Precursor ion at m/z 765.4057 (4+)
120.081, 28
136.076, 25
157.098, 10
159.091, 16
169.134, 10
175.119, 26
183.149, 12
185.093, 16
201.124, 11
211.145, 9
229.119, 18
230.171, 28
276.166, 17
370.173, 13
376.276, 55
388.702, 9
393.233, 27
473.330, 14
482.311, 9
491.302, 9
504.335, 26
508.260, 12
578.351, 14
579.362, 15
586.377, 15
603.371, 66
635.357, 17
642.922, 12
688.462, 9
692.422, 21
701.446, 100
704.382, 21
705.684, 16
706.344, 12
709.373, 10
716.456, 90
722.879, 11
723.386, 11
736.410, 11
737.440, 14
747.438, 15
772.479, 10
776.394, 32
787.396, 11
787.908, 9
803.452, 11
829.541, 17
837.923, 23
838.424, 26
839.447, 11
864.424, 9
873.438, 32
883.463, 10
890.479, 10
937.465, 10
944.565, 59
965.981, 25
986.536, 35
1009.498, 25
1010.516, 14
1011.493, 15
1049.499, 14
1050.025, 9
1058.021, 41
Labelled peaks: y1 at 175.119 | y9^2+ at 722.879 | y10^2+ at 787.396 | y11^2+ at 837.923 | y12^2+ at 873.438 | y13^2+ at 937.465 | y14^2+ at 965.981 | y15^2+ at 1009.498 | y16^2+ at 1058.021 | y16^3+ at 705.684 | b1 at 393.233 | b3 at 603.371 | b4 at 716.456 | b5 at 829.541 | b6 at 944.565 | a4 at 688.462 | int(PS-CO) at 157.098 | int(PL-CO) at 183.149 | int(PS) at 185.093 | int(ID-CO) at 201.124 | int(PL) at 211.145 | int(ID) at 229.119 | int(PSGQ) at 370.173 | imm. F at 120.081 | imm. Y at 136.076 | whole tag at 230.171 | y9^2+ isotope at 723.386 | y11^2+ isotope at 838.424
Suggested sequence: [TMT6plex]-YPLIIDPSGQATEFIMNEYK[TMT6plex]DR (0.99)
Modified residues: a TMT 6/10/11-plex tag on the N-terminus and a TMT 6/10/11-plex tag on K20 | Formula: C133[13C]8H218N30[15N]2O41S | Monoisotopic mass: 3057.5887 Da | Error: +1.6 ppm | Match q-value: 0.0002 | Stretches of unproven order: P2-L3, F14-D21

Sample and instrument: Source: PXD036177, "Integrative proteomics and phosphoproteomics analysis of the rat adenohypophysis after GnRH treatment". The sample originates from Rattus norvegicus. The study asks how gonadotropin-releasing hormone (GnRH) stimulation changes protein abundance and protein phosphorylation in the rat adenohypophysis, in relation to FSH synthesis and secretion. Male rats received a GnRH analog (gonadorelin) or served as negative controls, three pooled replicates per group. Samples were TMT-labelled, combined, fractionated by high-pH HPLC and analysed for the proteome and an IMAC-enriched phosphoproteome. Sample details: material: adenohypophysis; multiplexed conditions: negative control and GnRH (gonadorelin) treated. The proteins were cleaved with trypsin. MS2 spectra: HCD, acquired on Q Exactive HF.